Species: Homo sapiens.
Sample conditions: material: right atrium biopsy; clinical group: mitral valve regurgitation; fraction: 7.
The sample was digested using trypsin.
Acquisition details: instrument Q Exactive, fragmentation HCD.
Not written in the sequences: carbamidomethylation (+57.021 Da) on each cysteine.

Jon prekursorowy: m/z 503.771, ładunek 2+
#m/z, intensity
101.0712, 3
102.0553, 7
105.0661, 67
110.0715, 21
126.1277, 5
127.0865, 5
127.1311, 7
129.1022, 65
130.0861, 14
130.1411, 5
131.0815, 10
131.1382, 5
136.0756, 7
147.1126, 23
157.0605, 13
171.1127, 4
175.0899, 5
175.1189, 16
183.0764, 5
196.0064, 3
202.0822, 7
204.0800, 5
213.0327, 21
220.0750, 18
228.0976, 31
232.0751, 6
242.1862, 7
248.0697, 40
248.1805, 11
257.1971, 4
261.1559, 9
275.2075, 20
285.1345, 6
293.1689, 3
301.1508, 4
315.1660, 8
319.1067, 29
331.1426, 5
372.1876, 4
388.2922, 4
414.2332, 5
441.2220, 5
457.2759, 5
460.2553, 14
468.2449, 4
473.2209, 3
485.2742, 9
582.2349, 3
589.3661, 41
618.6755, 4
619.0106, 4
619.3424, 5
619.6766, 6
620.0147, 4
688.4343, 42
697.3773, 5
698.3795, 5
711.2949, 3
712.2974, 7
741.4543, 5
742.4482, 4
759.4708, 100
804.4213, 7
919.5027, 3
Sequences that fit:
1. SCAVSNLKK | very strong, 99%
Chemical formula: C41H75N13O14S; Calculated monoisotopic mass: 1005.5277 Da; Explained intensity: 58%; Cleavages seen: 7 of 8; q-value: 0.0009; Taxon: Homo sapiens; Precursor neutral mass: 1005.527 Da
What each peak is: {"759.4708": "y7", "129.1022": "y1-H2O", "688.4343": "y6", "589.3661": "y5", "248.0697": "b2", "319.1067": "b3", "147.1126": "y1", "275.2075": "y2", "220.0750": "a2", "460.2553": "y8^2", "130.0861": "y1-NH3", "315.1660": "int. SNL", "202.0822": "int. SN", "242.1862": "int. LK", "232.0751": "int. CA", "414.2332": "int. VSNL", "204.0800": "int. CA-CO", "741.4543": "y7-H2O", "331.1426": "int. CAV", "372.1876": "int. AVSN", "742.4482": "y7-NH3", "388.2922": "y3", "171.1127": "int. AV", "301.1508": "int. VSN", "257.1971": "y2-H2O", "919.5027": "y8"}